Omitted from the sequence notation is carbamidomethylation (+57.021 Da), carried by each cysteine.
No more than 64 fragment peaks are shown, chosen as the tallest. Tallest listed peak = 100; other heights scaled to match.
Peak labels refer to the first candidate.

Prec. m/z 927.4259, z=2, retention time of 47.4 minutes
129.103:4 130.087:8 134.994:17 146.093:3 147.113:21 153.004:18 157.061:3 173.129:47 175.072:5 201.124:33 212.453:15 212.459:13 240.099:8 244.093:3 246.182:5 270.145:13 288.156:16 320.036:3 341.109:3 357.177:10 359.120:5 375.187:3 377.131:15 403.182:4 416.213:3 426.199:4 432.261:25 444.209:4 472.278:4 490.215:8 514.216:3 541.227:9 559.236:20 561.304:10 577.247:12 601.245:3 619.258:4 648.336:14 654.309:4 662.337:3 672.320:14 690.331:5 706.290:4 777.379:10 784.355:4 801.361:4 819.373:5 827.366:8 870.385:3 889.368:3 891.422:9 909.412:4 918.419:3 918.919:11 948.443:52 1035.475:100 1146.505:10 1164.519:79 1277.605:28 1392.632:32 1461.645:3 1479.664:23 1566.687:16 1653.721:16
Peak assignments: y9+ at 1035.475, y10+ at 1164.519, y8+ at 948.443, a2+ at 173.129, b2+ at 201.124, y12+ at 1392.632, y11+ at 1277.605, y3+ at 432.261, y13+ at 1479.664, y1+ at 147.113, b6-H2O+ at 559.236, y15+ at 1653.721, y14+ at 1566.687, b3+ at 288.156, int SSSD at 377.131, y5+ at 648.336, b7-H2O+ at 672.320, b3-H2O+ at 270.145, b6+ at 577.247, precursor-NH3++ at 918.919, b4-H2O+ at 357.177, y4+ at 561.304, y6+ at 777.379, y10-H2O+ at 1146.505, y7+ at 891.422, y1-NH3+ at 130.087, y15++ at 827.366, b8+ at 819.373, b7+ at 690.331, y2+ at 246.182, int SS at 175.072, b8-H2O+ at 801.361, b5-H2O+ at 444.209, int SSDL at 403.182, y1-H2O+ at 129.103, a7+ at 662.337, int NE at 244.093, precursor-H2O++ at 918.419, int SS-H2O at 157.061, y13-H2O+ at 1461.645, b4+ at 375.187
First choice: SLSSSDLESGNESEWVK
Confidence: firm, 99%
PTMs: none | Elemental formula: C77H120N20O33 | Theoretical neutral mass: 1852.8327 Da | Protein match: Doublesex- and mab-3-related transcription factor A1 (DMRTA1, Q5VZB9) | Taxon: Homo sapiens | Order not fixed by the main ion series: S1-L2

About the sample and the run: The sample was prepared from Homo sapiens. Conditions of this sample: strain: U2OS; material: cells; method: Q Exactive HF; fraction: F1. The protease here was trypsin. Fragmentation was done with HCD.